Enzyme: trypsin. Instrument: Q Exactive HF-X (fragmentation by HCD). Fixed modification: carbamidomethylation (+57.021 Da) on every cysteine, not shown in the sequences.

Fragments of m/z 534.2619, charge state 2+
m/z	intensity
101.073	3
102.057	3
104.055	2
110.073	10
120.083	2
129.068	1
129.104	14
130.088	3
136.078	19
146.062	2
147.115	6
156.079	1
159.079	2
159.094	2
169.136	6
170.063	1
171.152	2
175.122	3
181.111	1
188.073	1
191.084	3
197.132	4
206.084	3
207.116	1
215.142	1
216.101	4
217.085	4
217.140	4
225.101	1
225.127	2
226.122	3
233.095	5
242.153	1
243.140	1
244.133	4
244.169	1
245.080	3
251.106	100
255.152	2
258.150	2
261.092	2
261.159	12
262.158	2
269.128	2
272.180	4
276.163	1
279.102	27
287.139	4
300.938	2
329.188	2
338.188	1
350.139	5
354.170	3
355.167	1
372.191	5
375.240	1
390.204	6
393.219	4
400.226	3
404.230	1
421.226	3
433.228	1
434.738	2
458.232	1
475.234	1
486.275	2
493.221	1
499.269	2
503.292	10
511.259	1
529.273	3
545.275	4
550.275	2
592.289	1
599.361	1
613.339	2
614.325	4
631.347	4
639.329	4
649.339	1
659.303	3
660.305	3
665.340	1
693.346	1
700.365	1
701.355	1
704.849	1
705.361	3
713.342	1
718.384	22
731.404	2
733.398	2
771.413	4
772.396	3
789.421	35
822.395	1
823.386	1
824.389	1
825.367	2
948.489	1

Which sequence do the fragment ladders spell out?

The precursor, m/z 534.2619 with charge state 2+, has neutral mass 1066.509 Da.

y ions: C-terminus first, starting mass water plus a proton (19.018):
y1 147.115: +128.097 = K
y2 261.159: +114.044 = N
y3 390.204: +129.045 = E
y4 503.292: +113.088 = L/I
y5 631.347: +128.055 = Q
y6 718.384: +87.037 = S
y7 789.421: +71.037 = A
The gap from the last y ion to the whole peptide (MH+) is 278.10, which corresponds to perhaps D + Y, or F + M, or M + M(+15.99) (order unknown)

Starting from a proton (1.007), the b series reads from the N-terminus:
b2 279.102: +278.095 = perhaps D + Y, or F + M, or M + M(+15.99) (order unknown)
b3 350.139: +71.037 = A

Combined: [278.095]ASQLENK. These steps give only the mass of each gap. L = Leu or Ile.

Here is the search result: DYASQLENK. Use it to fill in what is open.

DY weighs 278.090, for the gap of 278.095.
Total: 1066.493 Da calculated, 1066.509 Da from the precursor.

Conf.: 0.99
Peaks accounted for: 101.073 [imm. Q] | 102.057 [imm. E] | 129.104 [y1-H2O] | 130.088 [y1-NH3] | 136.078 [imm. Y] | 147.115 [y1] | 159.079 [int. AS] | 216.101 [int. SQ] | 242.153 [int. QL] | 243.140 [y4-H2O²⁺] | 244.133 [y2-NH3] | 251.106 [a2] | 261.092 [b2-H2O] | 261.159 [y2] | 269.128 [int. ASQ-H2O] | 279.102 [b2] | 287.139 [int. ASQ] | 329.188 [int. SQL] | 350.139 [b3] | 372.191 [y3-H2O] | 390.204 [y3] | 400.226 [int. ASQL] | 458.232 [int. SQLE] | 503.292 [y4] | 613.339 [y5-H2O] | 614.325 [y5-NH3] | 631.347 [y5] | 660.305 [b6-H2O] | 701.355 [y6-NH3] | 718.384 [y6] | 771.413 [y7-H2O] | 772.396 [y7-NH3] | 789.421 [y7]